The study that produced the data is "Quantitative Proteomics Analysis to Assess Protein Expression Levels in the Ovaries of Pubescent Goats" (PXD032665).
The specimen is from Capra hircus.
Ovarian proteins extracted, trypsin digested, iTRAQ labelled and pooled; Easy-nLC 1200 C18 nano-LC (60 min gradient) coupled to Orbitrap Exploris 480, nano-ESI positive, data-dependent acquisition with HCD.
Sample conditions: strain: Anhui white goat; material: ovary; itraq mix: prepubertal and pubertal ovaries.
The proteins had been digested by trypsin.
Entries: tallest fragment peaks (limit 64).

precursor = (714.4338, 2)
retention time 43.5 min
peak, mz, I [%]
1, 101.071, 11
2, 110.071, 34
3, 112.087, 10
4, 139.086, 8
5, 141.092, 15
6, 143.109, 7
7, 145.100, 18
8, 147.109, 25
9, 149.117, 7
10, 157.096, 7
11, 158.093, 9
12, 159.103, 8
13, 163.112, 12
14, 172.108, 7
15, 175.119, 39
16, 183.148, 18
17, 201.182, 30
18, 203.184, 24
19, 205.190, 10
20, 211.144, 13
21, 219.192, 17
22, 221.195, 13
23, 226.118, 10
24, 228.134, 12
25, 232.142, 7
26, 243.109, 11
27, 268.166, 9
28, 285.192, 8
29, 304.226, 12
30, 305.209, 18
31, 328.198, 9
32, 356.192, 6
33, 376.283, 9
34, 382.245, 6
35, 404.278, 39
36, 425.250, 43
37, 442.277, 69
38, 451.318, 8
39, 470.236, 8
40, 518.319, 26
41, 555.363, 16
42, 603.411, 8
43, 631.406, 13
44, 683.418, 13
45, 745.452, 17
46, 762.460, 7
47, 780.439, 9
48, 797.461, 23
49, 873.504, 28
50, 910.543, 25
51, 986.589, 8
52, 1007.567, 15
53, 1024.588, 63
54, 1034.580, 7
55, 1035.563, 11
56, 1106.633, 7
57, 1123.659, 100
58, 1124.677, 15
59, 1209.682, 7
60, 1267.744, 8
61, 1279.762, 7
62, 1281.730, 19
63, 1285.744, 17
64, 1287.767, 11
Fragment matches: {"101.07": "imm(Q)", "112.09": "imm(R-NH3)", "158.09": "y1-NH3", "175.12": "y1", "183.15": "int(IP-CO)", "211.14": "int(IP)", "228.13": "int(NL)", "232.14": "y2", "243.11": "int(NQ)", "268.17": "int(PLG)", "328.20": "y3-NH3", "356.19": "int(LNQ)", "376.28": "a1", "404.28": "b1", "425.25": "y4-NH3", "442.28": "y4", "470.24": "int(NLNQ)", "518.32": "b2", "555.36": "y5", "603.41": "a3", "631.41": "b3", "683.42": "y6", "745.45": "b4", "780.44": "y7-NH3", "797.46": "y7", "873.50": "b5", "910.54": "y8", "986.59": "b6", "1007.57": "y9-NH3", "1024.59": "y9"}
Putative peptide: (itraq8)-VNLNQIPLGR
Estimated confidence: almost certain
Also possible: none found
Modified residues: an iTRAQ 8-plex tag on the N-terminus
Formula: C56[13C]7H110N19[15N]O17
Calculated mass: 1426.8563 Da
Explained intensity: 53%
Bond coverage: 8 of 9
Neutral mass: 1426.853 Da